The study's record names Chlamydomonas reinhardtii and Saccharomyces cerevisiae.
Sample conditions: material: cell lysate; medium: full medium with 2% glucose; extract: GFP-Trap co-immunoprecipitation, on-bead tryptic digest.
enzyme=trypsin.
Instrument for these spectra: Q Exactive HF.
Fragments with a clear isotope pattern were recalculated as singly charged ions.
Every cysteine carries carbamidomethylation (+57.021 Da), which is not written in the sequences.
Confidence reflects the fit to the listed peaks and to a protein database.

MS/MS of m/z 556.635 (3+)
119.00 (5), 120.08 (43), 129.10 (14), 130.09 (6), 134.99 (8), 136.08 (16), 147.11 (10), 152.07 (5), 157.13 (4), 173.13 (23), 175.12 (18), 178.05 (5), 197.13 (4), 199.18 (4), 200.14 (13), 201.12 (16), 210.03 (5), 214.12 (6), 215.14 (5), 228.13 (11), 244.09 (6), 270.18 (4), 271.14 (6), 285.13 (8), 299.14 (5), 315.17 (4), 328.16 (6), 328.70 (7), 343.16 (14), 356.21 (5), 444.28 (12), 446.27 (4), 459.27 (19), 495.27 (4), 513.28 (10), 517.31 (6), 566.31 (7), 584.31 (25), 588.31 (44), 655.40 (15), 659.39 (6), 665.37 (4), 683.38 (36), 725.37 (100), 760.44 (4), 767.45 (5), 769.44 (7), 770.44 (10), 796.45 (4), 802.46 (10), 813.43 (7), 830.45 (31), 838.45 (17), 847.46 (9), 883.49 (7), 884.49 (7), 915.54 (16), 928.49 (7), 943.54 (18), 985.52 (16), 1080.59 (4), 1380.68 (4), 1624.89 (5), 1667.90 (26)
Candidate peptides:
1. (carb)-RVPSTVFIHENGIR (prob. 75%)
Ions assigned:
y1: 175.12
y4: 459.27
y5: 588.31
y6: 725.37
y7: 838.45
y8: 985.52
b5: 584.31
b6: 683.38
b7: 830.45
b8: 943.54
b9: 1080.59
b6-H2O: 665.37
b7-NH3: 813.43
a7: 802.46
a8: 915.54
prec: 1667.90
internal TV-CO: 173.13
internal VP: 197.13
internal TV: 201.12
internal EN: 244.09
immonium F: 120.08